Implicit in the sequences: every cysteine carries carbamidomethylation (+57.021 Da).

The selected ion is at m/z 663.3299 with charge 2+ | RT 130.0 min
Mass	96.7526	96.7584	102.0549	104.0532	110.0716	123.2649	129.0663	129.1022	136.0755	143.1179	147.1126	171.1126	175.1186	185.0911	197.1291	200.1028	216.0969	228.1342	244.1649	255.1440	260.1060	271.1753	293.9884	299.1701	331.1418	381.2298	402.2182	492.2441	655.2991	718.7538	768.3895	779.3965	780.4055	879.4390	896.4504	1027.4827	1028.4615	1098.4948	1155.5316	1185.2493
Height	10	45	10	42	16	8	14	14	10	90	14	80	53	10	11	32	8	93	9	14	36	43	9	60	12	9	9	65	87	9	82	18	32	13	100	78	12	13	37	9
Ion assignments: {"y1 +R": 175.1186, "y4 +STE": 492.2441, "y5 +Y": 655.2991, "y6 +L": 768.3895, "y7 +Q": 896.4504, "y8 +M": 1027.4827, "y10 +GA": 1155.5316, "b2 +VA": 171.1126, "b3 +G": 228.1342, "b4 +A": 299.1701, "a2": 143.1179, "a4": 271.1753, "internal AG": 129.0663, "internal AGA": 200.1028, "internal MQ": 260.1060, "internal AMQ": 331.1418, "imm(E)": 102.0549, "imm(M)": 104.0532, "imm(Y)": 136.0755}
Rank 1: VAGAMQLYSTER (confidence 99%)
Backbone bonds with an ion: 8 of 11 | Precursor neutral mass: 1324.645 Da

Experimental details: Source organism: Trichoplax sp. H2. Metaproteomics of whole Trichoplax H2 animals hosting two intracellular bacterial symbionts. Pooled samples of 10 or 30 individuals were analysed to characterise symbiont physiology. No experimental contrast between conditions is designed. Digestion was done with trypsin. For these measurements the instrument was Q Exactive and fragmentation was done by HCD.